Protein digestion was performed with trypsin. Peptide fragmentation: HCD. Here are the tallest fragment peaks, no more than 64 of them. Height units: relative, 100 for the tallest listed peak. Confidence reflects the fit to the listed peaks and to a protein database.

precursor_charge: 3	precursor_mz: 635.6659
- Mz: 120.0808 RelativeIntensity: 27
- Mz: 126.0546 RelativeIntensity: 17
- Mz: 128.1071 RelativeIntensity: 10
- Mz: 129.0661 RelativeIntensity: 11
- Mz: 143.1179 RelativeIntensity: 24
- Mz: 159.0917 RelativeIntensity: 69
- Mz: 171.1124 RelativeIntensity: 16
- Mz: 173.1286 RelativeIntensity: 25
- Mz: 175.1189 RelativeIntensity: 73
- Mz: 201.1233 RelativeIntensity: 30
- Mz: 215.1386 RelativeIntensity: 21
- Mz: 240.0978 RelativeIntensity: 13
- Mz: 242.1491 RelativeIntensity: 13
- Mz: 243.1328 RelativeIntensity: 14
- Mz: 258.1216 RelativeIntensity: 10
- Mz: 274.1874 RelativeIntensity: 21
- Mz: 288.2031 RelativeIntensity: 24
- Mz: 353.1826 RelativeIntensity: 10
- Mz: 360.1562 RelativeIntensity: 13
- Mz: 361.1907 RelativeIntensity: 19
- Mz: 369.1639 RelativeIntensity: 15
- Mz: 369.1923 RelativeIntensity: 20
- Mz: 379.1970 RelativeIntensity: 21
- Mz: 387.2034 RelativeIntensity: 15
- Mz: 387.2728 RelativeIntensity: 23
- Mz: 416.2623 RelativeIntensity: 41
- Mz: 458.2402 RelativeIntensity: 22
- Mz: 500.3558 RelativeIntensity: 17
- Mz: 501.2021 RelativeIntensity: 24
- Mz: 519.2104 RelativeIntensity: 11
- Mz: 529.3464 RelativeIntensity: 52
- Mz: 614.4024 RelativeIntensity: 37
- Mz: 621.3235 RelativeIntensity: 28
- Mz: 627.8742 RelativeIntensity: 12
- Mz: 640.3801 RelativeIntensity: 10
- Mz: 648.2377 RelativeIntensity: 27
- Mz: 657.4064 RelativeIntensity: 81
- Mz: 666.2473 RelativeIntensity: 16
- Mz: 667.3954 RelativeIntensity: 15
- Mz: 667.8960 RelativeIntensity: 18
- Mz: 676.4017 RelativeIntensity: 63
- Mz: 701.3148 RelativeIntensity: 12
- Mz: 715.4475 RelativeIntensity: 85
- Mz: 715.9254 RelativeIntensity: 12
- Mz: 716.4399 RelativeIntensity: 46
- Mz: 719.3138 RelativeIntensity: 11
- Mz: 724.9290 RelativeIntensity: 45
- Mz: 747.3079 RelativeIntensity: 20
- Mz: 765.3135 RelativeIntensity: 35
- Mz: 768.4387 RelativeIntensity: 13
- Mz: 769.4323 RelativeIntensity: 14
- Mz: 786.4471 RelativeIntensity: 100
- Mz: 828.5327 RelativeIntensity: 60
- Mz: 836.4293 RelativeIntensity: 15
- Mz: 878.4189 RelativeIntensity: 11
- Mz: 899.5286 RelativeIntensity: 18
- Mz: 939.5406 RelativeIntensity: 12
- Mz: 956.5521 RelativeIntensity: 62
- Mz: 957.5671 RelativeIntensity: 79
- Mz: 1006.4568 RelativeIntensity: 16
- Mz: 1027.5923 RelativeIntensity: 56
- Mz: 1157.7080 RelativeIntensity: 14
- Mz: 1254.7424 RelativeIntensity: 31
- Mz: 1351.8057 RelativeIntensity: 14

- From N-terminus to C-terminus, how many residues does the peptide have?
  16 residues.

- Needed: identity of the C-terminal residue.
  Arginine, i.e. R.

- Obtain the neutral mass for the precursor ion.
  The value is 1903.976 Da, the product of (m/z − 1.00728) and 3.

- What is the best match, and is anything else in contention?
  EELM(ox)M(ox)VLAGLEQLQIR [0.99]

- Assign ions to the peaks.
  175.1189 is y1+; 242.1491 is int LAG; 288.2031 is y2+; 416.2623 is y3+; 501.2021 is b4-H2O+; 519.2104 is b4+; 529.3464 is y4+; 640.3801 is y5-NH3+; 648.2377 is b5-H2O+; 657.4064 is y5+; 666.2473 is b5+; 701.3148 is b6-CH4SO+; 747.3079 is b6-H2O+; 765.3135 is b6+; 768.4387 is y6-H2O+; 786.4471 is y6+; 899.5286 is y7+; 956.5521 is y8+; 1006.4568 is b9+; 1027.5923 is y9+
Further peaks fit a co-eluting peptide: VTWAPPPSIELTNLLVR/3 at m/z 636.03, with 201.1233 is b2+; 274.1874 is y2+; 387.2034 is b3+; 387.2728 is y3+; 458.2402 is b4+; 500.3558 is y4+; 614.4024 is y5+; 715.4475 is y6+; 828.5327 is y7+; 836.4293 is b8+; 957.5671 is y8+; 1254.7424 is y11+